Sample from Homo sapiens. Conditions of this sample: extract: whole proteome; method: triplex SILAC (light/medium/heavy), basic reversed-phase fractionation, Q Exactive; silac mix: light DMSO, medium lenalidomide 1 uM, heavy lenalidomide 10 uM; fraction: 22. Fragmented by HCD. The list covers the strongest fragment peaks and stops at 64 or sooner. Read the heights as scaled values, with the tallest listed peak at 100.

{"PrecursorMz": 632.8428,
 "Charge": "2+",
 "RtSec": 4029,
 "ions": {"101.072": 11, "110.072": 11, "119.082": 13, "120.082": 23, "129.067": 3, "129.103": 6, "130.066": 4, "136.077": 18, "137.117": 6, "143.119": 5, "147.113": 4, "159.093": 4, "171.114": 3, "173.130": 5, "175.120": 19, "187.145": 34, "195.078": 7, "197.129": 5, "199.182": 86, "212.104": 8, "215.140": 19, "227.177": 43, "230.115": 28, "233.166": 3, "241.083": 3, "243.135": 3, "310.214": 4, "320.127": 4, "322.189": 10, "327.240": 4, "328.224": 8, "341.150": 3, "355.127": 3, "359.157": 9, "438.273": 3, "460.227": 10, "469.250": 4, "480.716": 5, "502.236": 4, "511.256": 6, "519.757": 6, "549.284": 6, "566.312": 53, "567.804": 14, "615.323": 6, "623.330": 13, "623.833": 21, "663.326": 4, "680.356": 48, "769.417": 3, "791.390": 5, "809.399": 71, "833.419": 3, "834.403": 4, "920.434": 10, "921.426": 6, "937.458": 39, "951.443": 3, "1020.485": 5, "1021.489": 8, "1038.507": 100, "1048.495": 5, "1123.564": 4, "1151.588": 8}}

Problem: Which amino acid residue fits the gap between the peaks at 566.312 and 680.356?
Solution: Observed 114.044, residue mass 114.043, matched to asparagine (N).

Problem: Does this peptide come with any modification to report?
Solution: Nope.

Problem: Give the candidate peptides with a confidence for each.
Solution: {"LLTQENPFFR": "99%"}

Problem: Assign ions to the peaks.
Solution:
ion	m/z
Imm-Q	101.072
Imm-F	120.082
y(1)	175.120
LT-CO internal	187.145
LT-H2O internal	197.129
a(2)	199.182
NP internal	212.104
LT internal	215.140
b(2)	227.177
TQ internal	230.115
b(3)-H2O	310.214
y(2)	322.189
b(3)	328.224
ENP internal	341.150
TQE internal	359.157
b(4)-H2O	438.273
y(7)-H2O^2+	460.227
y(8)^2+	519.757
y(4)-NH3	549.284
y(4)	566.312
p-H2O^2+	623.833
y(5)-NH3	663.326
y(5)	680.356
y(6)-H2O	791.390
y(6)	809.399
y(7)-NH3	920.434
y(7)	937.458
y(8)-NH3	1021.489
y(8)	1038.507
y(9)	1151.588